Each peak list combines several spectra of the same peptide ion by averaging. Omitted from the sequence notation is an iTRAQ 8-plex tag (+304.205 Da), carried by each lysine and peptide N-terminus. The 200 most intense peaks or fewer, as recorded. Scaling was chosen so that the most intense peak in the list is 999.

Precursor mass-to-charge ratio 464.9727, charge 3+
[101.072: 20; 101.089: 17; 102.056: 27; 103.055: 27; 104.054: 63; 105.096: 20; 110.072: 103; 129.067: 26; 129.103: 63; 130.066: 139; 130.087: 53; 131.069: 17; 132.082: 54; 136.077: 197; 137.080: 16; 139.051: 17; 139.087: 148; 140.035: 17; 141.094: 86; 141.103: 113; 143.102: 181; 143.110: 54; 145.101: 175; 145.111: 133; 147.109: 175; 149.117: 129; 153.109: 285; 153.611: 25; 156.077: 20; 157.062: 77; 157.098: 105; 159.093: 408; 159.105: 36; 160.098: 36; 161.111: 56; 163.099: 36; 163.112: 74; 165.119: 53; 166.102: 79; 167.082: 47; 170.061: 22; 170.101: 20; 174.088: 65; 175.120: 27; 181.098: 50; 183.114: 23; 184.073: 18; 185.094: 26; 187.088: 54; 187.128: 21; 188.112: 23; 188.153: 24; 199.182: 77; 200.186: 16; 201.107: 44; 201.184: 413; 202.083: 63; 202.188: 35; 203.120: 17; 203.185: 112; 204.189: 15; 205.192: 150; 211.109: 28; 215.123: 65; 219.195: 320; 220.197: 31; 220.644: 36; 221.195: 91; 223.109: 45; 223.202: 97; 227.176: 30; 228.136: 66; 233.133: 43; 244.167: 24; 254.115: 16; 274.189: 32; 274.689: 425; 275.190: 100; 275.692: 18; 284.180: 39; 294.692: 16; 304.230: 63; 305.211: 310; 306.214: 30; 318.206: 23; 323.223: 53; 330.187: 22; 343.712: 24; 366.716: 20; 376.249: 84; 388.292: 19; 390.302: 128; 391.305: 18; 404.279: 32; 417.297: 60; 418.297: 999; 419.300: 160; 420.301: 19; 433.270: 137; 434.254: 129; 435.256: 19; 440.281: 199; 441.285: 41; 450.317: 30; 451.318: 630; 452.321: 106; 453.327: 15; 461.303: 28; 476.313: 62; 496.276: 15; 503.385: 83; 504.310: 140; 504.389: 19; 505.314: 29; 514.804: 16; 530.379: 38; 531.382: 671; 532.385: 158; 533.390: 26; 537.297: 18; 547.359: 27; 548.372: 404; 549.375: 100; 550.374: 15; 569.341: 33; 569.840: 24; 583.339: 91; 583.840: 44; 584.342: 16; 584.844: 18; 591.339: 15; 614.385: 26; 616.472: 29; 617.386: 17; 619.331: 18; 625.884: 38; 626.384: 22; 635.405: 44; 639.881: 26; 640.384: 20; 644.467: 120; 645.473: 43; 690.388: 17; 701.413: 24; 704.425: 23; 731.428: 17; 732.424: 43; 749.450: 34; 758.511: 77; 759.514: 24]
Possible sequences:
1) ILINSPK | 0.99
PTMs: only the fixed ones
Theoretical neutral mass: 1391.8962 Da
Matched intensity: 40%
Protein match: 2,3-bisphosphoglycerate-independent phosphoglycerate mutase (gpmI, P37689)
Species: Escherichia coli
Residues the ladder does not order: none
Peak identities: b1 at 418.297 | b2 at 531.382 | y1 at 451.318 | y2^2+ at 274.689 | y2 at 548.372 | whole tag at 305.211 | b1 iso1 at 419.300 | b2 iso1 at 532.385 | a1 at 390.302 | b3 at 644.467 | y1 iso1 at 452.321 | y2^2+ iso1 at 275.190 | y2 iso1 at 549.375 | a2 at 503.385 | b4 at 758.511 | y3 at 635.405 | b3 iso1 at 645.473 | y4-NH3 at 732.424 | y4 at 749.450 | whole tag iso1 at 306.214 | a3 at 616.472 | b2 iso2 at 533.390 | b4 iso1 at 759.514 | y3^2+ at 318.206 | y4-NH3^2+ at 366.716 | a2 iso1 at 504.389 | b1 iso2 at 420.301 | a1 iso1 at 391.305 | y2^2+ iso2 at 275.692 | y4-H2O at 731.428 | y3-H2O at 617.386 | y1 iso2 at 453.327 | y2 iso2 at 550.374

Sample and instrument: The sample was obtained from Escherichia coli. Fragmented by HCD.